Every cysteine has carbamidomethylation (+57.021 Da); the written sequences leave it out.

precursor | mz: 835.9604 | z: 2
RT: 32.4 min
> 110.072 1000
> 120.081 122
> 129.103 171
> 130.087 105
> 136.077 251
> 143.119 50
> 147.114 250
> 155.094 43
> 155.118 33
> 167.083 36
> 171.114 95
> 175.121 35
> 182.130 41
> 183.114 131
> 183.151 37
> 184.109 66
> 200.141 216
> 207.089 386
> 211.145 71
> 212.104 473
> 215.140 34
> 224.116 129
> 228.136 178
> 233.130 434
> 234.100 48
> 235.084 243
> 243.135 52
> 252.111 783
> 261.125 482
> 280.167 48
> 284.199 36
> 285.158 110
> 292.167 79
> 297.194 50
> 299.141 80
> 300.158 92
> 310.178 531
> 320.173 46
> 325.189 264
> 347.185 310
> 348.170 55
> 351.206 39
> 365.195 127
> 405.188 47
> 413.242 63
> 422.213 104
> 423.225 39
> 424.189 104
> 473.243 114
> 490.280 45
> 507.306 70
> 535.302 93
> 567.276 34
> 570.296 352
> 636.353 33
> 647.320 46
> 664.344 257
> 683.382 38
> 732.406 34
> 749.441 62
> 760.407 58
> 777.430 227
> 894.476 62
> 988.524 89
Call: HNLGLELPNLPYYK
Estimated confidence: 0.99
Modifications: none
Chemical formula: C79H119N19O21
Intensity explained: 87%
Bonds covered: 11 of 13
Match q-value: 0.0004
Residues whose order the peaks leave open: H1-N2, P8-N9
Ion assignments:
- y1, 147.114
- y2, 310.178
- y3, 473.243
- y4, 570.296
- y5, 683.382
- y7, 894.476
- b2, 252.111
- b3, 365.195
- b4, 422.213
- b5, 535.302
- b6, 664.344
- b7, 777.430
- b9, 988.524
- y1-H2O, 129.103
- y1-NH3, 130.087
- y2-H2O, 292.167
- b2-H2O, 234.100
- b2-NH3, 235.084
- b3-H2O, 347.185
- b3-NH3, 348.170
- b4-NH3, 405.188
- b6-NH3, 647.320
- b7-NH3, 760.407
- a2, 224.116
- a5, 507.306
- a6, 636.353
- int. LG-CO, 143.119
- int. LG, 171.114
- int. LP-CO, 183.151
- int. PN-CO, 184.109
- int. NL-CO, 200.141
- int. LP, 211.145
- int. PN, 212.104
- int. LE-CO, 215.140
- int. NL, 228.136
- int. PY-CO, 233.130
- int. LE, 243.135
- int. PY, 261.125
- int. LGL, 284.199
- int. NLG, 285.158
- int. GLE, 300.158
- int. LPN, 325.189
- int. LGLE, 413.242
- int. PYY, 424.189
- imm(H), 110.072
- imm(Y), 136.077

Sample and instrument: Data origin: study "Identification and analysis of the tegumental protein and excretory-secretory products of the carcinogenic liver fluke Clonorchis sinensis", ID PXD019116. Organisms in this study: Rattus norvegicus and Clonorchis sinensis. Proteolysis: trypsin. The instrument in this experiment was LTQ Orbitrap Elite.